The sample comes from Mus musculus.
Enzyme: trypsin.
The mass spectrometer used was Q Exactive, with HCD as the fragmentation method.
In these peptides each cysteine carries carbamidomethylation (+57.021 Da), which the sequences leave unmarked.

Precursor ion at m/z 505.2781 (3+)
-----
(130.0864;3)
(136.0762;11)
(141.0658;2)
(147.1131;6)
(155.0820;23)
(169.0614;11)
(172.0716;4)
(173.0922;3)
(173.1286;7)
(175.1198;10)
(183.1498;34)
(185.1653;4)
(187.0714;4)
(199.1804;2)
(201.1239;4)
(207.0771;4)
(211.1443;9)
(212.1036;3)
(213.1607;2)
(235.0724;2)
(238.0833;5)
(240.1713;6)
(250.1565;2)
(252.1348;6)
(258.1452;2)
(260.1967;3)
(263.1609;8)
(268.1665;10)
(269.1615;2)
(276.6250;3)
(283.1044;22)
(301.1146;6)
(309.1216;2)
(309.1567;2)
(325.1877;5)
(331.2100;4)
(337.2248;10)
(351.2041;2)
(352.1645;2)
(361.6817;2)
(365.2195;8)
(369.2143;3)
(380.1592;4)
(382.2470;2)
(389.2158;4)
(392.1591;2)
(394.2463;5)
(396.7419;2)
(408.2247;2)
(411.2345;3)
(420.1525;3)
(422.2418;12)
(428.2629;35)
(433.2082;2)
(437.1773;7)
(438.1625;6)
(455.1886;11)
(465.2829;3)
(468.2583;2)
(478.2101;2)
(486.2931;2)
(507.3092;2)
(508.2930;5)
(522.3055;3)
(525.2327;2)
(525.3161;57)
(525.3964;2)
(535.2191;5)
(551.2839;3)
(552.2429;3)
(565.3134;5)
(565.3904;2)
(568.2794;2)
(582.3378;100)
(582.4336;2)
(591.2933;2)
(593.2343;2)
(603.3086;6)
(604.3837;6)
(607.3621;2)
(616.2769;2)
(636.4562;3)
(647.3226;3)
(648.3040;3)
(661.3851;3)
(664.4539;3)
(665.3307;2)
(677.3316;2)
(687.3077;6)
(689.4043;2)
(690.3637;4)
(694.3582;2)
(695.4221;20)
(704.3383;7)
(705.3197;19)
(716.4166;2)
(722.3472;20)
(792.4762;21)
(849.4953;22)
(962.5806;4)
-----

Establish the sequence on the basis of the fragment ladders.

Neutral precursor mass: 1512.812 Da, from m/z 505.2781 at charge 3+.

With water plus a proton (19.018) as the starting point, the y ladder from the C-terminus reads:
y1 175.1198: +156.1020 = R
y? 331.2100: +156.0902 = possibly R, or G + V (order not shown)
y? 428.2629: +97.0529 = P
y? 525.3161: +97.0532 = P
y? 582.3378: +57.0217 = G
y? 695.4221: +113.0843 = L/I
y? 792.4762: +97.0541 = P
y? 849.4953: +57.0191 = G
y? 962.5806: +113.0853 = L/I
Interval from the last y ion to the full peptide (MH+): 551.24 = an unread stretch

Here is the b series, read from the N-terminus and starting from a proton (1.007):
b? 187.0714: +186.0641 = possibly W, or A + D, or E + G (order not shown)
b? 301.1146: +114.0432 = N
b? 455.1886: +154.0740 = possibly G + P (order not shown)
b? 552.2429: +97.0543 = P
b? 665.3307: +113.0878 = L/I
b? 722.3472: +57.0165 = G

These singly charged ions give only part of the sequence: (186.0641 Da)N(154.0740 Da)PLGPLGPP(156.0902 Da)R. I and L are not distinguished.

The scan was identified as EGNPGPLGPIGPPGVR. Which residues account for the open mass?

EG accounts for the 186.0641 gap (calc. 186.064).
PG accounts for the 154.0740 gap (calc. 154.074).
GV accounts for the 156.0902 gap (calc. 156.090).
Whole peptide: calculated 1512.805 Da, measured 1512.812.

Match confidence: very strong, 99%
Fragment ions: 582.34: y6; 525.32: y5; 428.26: y4; 183.15: internal-PL-CO; 155.08: internal-PG; 849.50: y9; 283.10: b3-H2O; 792.48: y8; 722.35: b8; 695.42: y7; 705.32: b8-NH3; 422.24: internal-PGPLG; 455.19: b5; 169.06: b2-H2O; 268.17: internal-GPL; 175.12: y1; 211.14: internal-PL; 365.22: internal-PGPL; 263.16: y5²⁺; 437.18: b5-H2O; 704.34: b8-H2O; 252.13: internal-PGP; 301.11: b3; 438.16: b5-NH3; 535.22: b6-NH3; 325.19: internal-GPLG; 565.31: y6-NH3; 508.29: y5-NH3; 962.58: y10; 331.21: y3; 380.16: b4-H2O; 187.07: b2; 172.07: internal-GN; 411.23: y4-NH3; 552.24: b6; 647.32: b7-H2O; 648.30: b7-NH3; 212.10: internal-NP; 665.33: b7; 309.16: internal-GPPG; 694.36: a8; 351.20: internal-PPGV; 396.74: y8²⁺; 607.36: y13²⁺